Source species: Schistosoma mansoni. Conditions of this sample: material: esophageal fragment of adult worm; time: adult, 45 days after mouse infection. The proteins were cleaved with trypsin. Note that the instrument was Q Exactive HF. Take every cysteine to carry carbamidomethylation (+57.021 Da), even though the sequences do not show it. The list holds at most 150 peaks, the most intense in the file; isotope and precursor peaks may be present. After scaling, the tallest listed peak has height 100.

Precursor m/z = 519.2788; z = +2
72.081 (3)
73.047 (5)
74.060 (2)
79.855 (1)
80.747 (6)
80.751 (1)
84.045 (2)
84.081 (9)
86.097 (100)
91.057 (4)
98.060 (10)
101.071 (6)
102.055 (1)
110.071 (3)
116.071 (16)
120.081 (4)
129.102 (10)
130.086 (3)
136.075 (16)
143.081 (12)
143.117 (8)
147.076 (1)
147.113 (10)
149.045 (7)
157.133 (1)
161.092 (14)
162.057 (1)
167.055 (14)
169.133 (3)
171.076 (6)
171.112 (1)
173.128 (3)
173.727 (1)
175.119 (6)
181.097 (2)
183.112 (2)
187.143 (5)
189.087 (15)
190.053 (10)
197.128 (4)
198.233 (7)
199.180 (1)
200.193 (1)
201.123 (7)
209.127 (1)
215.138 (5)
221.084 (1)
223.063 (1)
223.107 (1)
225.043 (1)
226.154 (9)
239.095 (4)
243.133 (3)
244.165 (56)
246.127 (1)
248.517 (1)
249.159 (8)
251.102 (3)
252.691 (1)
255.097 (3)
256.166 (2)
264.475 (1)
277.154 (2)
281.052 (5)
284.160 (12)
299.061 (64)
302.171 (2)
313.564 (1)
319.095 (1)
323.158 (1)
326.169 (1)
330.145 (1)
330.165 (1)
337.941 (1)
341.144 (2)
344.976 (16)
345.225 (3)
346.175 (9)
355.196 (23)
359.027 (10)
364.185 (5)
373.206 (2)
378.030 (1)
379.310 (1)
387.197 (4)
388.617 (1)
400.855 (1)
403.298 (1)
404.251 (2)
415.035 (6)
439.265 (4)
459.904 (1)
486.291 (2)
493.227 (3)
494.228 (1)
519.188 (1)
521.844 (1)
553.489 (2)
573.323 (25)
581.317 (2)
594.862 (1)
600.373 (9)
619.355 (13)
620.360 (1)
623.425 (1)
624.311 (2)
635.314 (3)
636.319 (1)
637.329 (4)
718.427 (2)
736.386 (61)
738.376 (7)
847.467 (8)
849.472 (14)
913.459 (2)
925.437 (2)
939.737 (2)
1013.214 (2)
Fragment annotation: 147.11 y1, 244.17 y2, 373.21 y3, 486.29 y4, 573.32 y5, 736.39 y6, 849.47 y7, 189.09 b2, 302.17 b3, 129.10 y1-18, 130.09 y1-17, 226.15 y2-18, 355.20 y3-18, 171.08 b2-18, 284.16 b3-18, 161.09 a2, 173.13 int(SI-28), 183.11 int(SI-18), 187.14 int(TI-28), 197.13 int(TI-18), 201.12 int(SI), 215.14 int(TI), 223.11 int(YS-28), 243.13 int(IE), 249.16 int(IY-28), 251.10 int(YS), 277.15 int(IY), 330.17 int(SIE), 346.18 int(IYS-18), 364.19 int(IYS), 493.23 int(YSIE), 74.06 Imm-T, 84.05 Imm-E-18, 84.08 Imm-K-17, 86.10 Imm-L/I, 102.06 Imm-E, 136.08 Imm-Y, 494.23 int(YSIE) isotope
Best match: STIYSIEPK, probability 99%
Modified residues: none; Precursor error: -1.0 ppm; Explained intensity: 57%; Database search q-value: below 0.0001; Neutral mass: 1036.543 Da